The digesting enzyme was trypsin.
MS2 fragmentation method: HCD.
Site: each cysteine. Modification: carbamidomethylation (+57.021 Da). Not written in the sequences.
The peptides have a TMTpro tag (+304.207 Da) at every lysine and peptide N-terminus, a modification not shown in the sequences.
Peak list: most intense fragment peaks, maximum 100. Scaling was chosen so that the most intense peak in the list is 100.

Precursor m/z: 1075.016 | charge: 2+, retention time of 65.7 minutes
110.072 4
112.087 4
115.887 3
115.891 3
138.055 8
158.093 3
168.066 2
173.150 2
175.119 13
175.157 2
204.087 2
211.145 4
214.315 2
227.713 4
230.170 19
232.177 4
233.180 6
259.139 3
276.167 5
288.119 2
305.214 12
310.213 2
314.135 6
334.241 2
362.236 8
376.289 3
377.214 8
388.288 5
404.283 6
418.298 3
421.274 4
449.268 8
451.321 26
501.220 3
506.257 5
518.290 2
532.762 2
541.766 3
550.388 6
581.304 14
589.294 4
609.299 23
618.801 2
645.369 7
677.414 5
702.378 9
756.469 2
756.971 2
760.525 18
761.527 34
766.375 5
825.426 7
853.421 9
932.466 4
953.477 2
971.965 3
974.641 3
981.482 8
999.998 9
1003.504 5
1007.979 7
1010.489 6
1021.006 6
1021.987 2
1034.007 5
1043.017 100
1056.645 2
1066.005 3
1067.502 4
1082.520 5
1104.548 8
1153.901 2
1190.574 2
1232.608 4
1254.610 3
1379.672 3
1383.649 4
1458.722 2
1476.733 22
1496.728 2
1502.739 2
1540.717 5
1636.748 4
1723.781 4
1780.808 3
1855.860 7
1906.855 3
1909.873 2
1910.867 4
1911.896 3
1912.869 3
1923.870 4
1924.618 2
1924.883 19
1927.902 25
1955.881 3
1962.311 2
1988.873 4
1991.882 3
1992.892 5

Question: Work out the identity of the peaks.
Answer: 112.087 (Imm-R-17) | 158.093 (y1-17) | 175.119 (y1) | 259.139 (y2-17) | 276.167 (y2) | 305.214 (intact tag) | 334.241 (a1) | 362.236 (b1) | 377.214 (y3) | 421.274 (a2) | 449.268 (b2) | 506.257 (y4) | 581.304 (a3) | 589.294 (y5-64) | 609.299 (b3) | 702.378 (y6-64) | 766.375 (y6) | 825.426 (a5) | 853.421 (b5) | 932.466 (y8-64) | 953.477 (a6) | 981.482 (b6) | 1003.504 (y9-64) | 1043.017 (parent-64^2) | 1066.005 (parent-18^2) | 1067.502 (y9) | 1082.520 (b7) | 1104.548 (y10-64) | 1232.608 (y11-64) | 1254.610 (b9) | 1379.672 (y12-64) | 1383.649 (b10) | 1476.733 (y13-64) | 1496.728 (b11) | 1540.717 (y13) | 1855.860 (b14-18)

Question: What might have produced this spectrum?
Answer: GSCPFQTATELM[Oxidation]ETTR (99%)